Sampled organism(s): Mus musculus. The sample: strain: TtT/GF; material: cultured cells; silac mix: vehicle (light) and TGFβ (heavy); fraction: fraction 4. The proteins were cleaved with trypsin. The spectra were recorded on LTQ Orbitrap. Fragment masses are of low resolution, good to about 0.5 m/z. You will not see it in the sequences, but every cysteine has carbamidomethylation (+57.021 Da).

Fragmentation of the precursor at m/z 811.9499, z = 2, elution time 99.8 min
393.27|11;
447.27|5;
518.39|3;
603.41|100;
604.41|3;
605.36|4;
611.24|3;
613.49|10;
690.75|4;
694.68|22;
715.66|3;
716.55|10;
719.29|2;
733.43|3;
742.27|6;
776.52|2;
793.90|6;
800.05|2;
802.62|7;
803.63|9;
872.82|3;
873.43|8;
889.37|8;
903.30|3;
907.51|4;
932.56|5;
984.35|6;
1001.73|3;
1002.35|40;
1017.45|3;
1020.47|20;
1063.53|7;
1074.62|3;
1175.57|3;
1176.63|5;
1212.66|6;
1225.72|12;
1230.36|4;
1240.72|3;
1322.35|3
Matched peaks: y3+ (393.27), y5+ (603.41), y6+ (716.55), y8+ (932.56), y9+ (1063.53), y10+ (1176.63), b4+ (447.27), b8+ (907.51), b9+ (1020.47), b11-H2O+ (1212.66), y5+ isotope (604.41)
Candidate sequences: {"FVSILMESIPLPDR[+6.0201]": "very high, 99%"}
Elemental formula: C68[13C]6H121N17O21S
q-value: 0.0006
Protein match: Purine nucleoside phosphorylase (Pnp, P23492)
Taxon: Mus musculus
Observed mass: 1621.885 Da
Residues whose order the peaks leave open: F1-I4, E7-S8, P10-L11, P12-R14